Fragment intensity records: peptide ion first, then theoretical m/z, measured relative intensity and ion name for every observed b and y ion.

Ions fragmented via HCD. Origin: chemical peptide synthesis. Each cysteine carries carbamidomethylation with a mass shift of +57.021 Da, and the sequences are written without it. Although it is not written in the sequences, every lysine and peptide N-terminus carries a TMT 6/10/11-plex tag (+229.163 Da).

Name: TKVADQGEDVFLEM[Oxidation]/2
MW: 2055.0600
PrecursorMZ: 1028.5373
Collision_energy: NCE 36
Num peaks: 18
166.0532 9 y1
295.0958 4 y2
408.1799 2 y3
555.2483 1 y4
579.8478 3 b7²⁺
644.3691 7 b8²⁺
688.4758 3 b2
701.8826 100 b9²⁺
751.4167 32 b10²⁺
787.5442 3 b3
824.9510 12 b11²⁺
858.5813 2 b4
863.4319 2 y13²⁺
881.4930 2 b12²⁺
973.6083 7 b5
1101.6669 1 b6
1402.7578 4 b9
1501.8263 1 b10

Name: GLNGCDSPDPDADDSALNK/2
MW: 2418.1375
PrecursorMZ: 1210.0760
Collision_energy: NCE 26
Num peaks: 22
287.1917 3 b1
376.2757 15 y1
400.2757 7 b2
490.3187 13 y2
514.3187 10 b3
571.3401 3 b4
603.4027 10 y3
674.4398 3 y4
731.3708 4 b5
761.4719 40 y5
846.3977 89 b6
876.4988 26 y6
933.4297 18 b7
991.5258 4 y7
1062.5629 26 y8
1145.5094 100 b9
1274.6426 78 y10
1357.5891 14 b11
1486.7223 4 y12
1543.6532 3 b13
1573.7543 15 y13
1658.6802 4 b14

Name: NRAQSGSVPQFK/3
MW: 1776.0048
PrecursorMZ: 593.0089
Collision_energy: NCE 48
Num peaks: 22
250.6608 15 b2²⁺
262.1757 3 y2²⁺
286.1793 5 b3²⁺
344.2131 17 b1
350.2086 8 b4²⁺
374.7314 4 y4²⁺
376.2757 93 y1
393.7246 8 b5²⁺
422.2354 27 b6²⁺
465.7514 45 b7²⁺
500.3142 15 b2
515.2856 9 b8²⁺
523.3442 100 y2
563.8120 3 b9²⁺
571.3514 17 b3
651.4027 35 y3
699.4099 3 b4
748.4555 39 y4
786.4420 3 b5
843.4634 14 b6
930.4955 24 b7
1029.5638 4 b8

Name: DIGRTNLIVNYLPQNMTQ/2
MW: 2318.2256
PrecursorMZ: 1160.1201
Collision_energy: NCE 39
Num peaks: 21
147.0764 13 y1
248.1241 25 y2
345.1971 26 b1
379.1646 2 y3
458.2812 4 b2
515.3027 2 b3
606.3691 23 b9²⁺
663.3906 100 b10²⁺
671.4038 5 b4
718.3188 11 y6
744.9222 34 b11²⁺
772.4515 2 b5
801.4643 16 b12²⁺
886.4944 5 b6
971.0414 2 b15²⁺
999.5784 7 b7
1112.6625 8 b8
1211.7310 6 b9
1325.7739 14 b10
1488.8372 8 b11
1601.9213 5 b12

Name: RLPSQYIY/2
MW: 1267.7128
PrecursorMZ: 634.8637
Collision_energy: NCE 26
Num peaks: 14
182.0812 6 y1
295.1652 5 y2
342.2237 2 b4²⁺
386.2713 3 b1
406.2530 9 b5²⁺
487.7847 52 b6²⁺
499.3554 4 b2
544.3267 100 b7²⁺
683.4402 1 b4
770.3719 3 y6
811.4988 8 b5
883.4560 2 y7
974.5621 21 b6
1087.6461 6 b7

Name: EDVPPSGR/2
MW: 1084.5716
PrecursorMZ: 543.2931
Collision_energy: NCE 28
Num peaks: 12
175.1190 21 y1
232.1404 3 y2
359.2128 11 b1
416.2252 4 y4
474.2397 100 b2
513.2780 40 y5
573.3082 64 b3
612.3464 83 y6
670.3609 8 b4
727.3734 14 y7
854.4457 8 b6
911.4672 9 b7

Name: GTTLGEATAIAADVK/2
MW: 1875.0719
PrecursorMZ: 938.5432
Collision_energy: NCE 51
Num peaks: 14
287.1917 79 b1
376.2757 63 y1
388.2393 100 b2
475.3441 43 y2
489.2870 92 b3
590.3711 5 y3
602.3711 39 b4
659.3926 42 b5
661.4082 3 y4
732.4453 3 y5
788.4351 51 b6
859.4723 22 b7
960.5200 12 b8
1031.5570 4 b9

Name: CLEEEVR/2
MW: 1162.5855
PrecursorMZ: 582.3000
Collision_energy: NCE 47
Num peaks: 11
175.1190 100 y1
274.1874 91 y2
390.2009 64 b1
403.2299 14 y3
503.2849 30 b2
532.2725 13 y4
632.3275 48 b3
661.3151 4 y5
761.3701 30 b4
774.3992 7 y6
890.4127 11 b5

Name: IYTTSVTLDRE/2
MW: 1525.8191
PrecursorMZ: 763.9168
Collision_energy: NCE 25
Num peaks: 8
304.1616 100 y2
343.2543 57 b1
506.3176 14 b2
690.3903 57 b10²⁺
732.3887 14 y6
1021.5161 14 y9
1184.5793 43 y10
1223.6721 43 b9

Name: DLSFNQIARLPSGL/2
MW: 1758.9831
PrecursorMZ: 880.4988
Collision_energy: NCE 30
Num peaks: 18
345.1971 100 b1
373.2082 67 y4
458.2812 50 b2
486.2922 17 y5
545.3132 33 b3
637.8564 67 b9²⁺
642.3933 17 y6
692.3817 17 b4
694.3984 50 b10²⁺
713.4304 17 y7
786.4408 17 b12²⁺
806.4246 17 b5
826.5145 17 y8
934.4832 33 b6
1047.5673 17 b7
1068.6160 17 y10
1302.7164 33 y12
1415.8005 17 y13